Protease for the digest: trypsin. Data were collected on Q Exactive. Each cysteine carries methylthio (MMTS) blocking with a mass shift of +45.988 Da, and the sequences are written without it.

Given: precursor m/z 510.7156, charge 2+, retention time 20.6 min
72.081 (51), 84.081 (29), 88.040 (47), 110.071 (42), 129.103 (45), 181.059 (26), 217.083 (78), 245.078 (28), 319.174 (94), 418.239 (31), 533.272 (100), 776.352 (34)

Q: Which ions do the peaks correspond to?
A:
319.174  y3+ +SGR
418.239  y4+ +V
533.272  y5+ +D
776.352  y7+ +NE
245.078  b2+ +DE
88.040  a1+
217.083  a2+
72.081  immonium V

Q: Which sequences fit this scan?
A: DENEDVSGR
Probability correct: 0.99
Also possible: none close